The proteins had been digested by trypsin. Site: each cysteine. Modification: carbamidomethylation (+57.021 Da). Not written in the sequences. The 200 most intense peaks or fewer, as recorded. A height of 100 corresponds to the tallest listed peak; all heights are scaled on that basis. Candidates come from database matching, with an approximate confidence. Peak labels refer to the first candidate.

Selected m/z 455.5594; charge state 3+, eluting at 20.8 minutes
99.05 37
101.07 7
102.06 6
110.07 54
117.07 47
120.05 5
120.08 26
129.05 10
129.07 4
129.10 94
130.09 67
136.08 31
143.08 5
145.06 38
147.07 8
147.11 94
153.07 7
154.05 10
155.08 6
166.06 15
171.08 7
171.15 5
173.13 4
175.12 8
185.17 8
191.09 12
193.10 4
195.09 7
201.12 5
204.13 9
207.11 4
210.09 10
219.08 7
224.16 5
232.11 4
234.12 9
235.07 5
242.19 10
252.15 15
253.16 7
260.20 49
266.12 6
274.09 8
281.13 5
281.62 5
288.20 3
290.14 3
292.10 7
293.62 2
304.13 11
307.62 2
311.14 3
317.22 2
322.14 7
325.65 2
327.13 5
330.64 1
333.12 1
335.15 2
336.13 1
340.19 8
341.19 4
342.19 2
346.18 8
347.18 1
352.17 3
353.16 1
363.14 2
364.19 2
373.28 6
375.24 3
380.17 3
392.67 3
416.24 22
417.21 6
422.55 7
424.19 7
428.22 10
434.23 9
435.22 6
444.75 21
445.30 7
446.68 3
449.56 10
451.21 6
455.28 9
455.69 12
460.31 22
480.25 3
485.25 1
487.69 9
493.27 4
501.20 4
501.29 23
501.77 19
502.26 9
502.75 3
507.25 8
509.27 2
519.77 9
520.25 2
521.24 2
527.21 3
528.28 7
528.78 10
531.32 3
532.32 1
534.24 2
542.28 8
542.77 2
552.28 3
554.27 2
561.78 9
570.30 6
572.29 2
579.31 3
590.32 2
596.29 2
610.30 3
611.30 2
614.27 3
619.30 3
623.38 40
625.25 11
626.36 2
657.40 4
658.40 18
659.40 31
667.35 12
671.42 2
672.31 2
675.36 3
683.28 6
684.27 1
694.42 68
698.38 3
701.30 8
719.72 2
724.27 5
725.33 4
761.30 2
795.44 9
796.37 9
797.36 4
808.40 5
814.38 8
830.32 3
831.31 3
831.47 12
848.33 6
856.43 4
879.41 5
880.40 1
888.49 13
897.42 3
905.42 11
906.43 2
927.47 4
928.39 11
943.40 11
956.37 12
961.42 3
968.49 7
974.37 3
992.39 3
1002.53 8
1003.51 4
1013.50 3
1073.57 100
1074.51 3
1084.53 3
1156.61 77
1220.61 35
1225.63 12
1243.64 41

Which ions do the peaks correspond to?
147.11 y1 | 260.20 y2 | 373.28 y3 | 460.31 y4 | 623.38 y5 | 694.42 y6 | 831.47 y7 | 416.24 y7²⁺ | 888.49 y8 | 444.75 y8²⁺ | 1002.53 y9 | 501.77 y9²⁺ | 1073.57 y10 | 1220.61 y11 | 145.06 b2 | 292.10 b3 | 336.13 b7²⁺ | 992.39 b10 | 129.10 y1-H2O | 130.09 y1-NH3 | 242.19 y2-H2O | 528.28 y10-H2O²⁺ | 528.78 y10-NH3²⁺ | 1156.61 y11-CH4SO | 1243.64 y12-CH4SO | 274.09 b3-H2O | 327.13 b7-H2O²⁺ | 363.14 b8-NH3²⁺ | 928.39 b10-CH4SO | 974.37 b10-H2O | 487.69 b10-H2O²⁺ | 117.07 a2 | 434.23 p-CH4SO³⁺ | 449.56 p-H2O³⁺ | 173.13 internal-SI-CO | 191.09 internal-M(ox)A-CO | 195.09 internal-GH | 201.12 internal-SI | 219.08 internal-M(ox)A | 235.07 internal-SM(ox) | 266.12 internal-GHA | 304.13 internal-AYS-H2O | 322.14 internal-AYS | 333.12 internal-M(ox)AN | 346.18 internal-YSI-H2O | 364.19 internal-YSI | 380.17 internal-ANGH | 110.07 imm H | 136.08 imm Y | 347.18 internal-YSI-H2O 13C

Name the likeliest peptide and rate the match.
GSM(ox)ANGHAYSILK (99%)

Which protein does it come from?
Calpain catalytic domain-containing protein (SMACR_04079, A0A8S8ZMG9), residues 385 to 397.

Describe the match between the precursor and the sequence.
Theoretical m/z = 455.5591, thus error = +0.7 ppm.

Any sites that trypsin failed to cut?
Count: 0.